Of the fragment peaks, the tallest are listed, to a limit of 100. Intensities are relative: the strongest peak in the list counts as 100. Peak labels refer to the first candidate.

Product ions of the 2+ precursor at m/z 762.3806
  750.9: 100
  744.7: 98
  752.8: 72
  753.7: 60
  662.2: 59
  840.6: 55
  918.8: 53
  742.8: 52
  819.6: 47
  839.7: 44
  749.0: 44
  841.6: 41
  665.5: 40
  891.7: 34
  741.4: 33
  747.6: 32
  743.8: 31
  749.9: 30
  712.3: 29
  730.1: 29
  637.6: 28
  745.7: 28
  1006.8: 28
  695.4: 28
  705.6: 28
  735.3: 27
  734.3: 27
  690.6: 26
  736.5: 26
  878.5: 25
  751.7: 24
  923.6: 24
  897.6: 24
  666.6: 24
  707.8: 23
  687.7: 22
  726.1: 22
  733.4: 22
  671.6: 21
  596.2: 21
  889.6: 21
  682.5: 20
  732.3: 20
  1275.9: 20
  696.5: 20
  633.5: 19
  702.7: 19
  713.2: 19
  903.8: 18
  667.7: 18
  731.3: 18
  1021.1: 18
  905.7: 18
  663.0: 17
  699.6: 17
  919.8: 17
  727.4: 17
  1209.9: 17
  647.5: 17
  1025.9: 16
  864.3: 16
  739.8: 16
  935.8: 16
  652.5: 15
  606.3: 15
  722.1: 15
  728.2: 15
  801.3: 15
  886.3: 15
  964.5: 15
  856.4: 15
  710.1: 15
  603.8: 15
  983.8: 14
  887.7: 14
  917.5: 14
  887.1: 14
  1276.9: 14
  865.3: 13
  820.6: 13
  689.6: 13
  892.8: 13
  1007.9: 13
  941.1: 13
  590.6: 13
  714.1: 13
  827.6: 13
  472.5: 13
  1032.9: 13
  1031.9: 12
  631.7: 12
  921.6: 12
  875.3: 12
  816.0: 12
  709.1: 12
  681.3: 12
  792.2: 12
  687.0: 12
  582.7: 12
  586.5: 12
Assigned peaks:
918.8,y_8
819.6,y_7
705.6,b_6
690.6,y_6
1275.9,y_11
919.8,y_8 isotope
606.3,b_5
603.8,y_5
1276.9,y_11 isotope
820.6,y_7 isotope
1031.9,y_9
921.6,b_8
Candidate: TM(ox)DEIVESTEILK [highly likely, 90%]
Mods: oxidation on M2; Calculated mass: 1522.7436 Da; Error: +2.0 ppm; Matched intensity: 11%; Bonds covered: 6 of 12; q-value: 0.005; Stretches of unproven order: T1-M2, D3-E4, T9-K13

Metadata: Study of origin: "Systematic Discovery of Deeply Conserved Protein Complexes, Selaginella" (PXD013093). The sample is from Selaginella moellendorffii. Conditions of this sample: run type: fraction series; material: green tissue; extract: native protein extract, size exclusion chromatography; fraction: SEC fraction 04. The proteins had been digested by trypsin. The spectra were recorded on Orbitrap Fusion Lumos. Fragment tolerance: 0.5 m/z.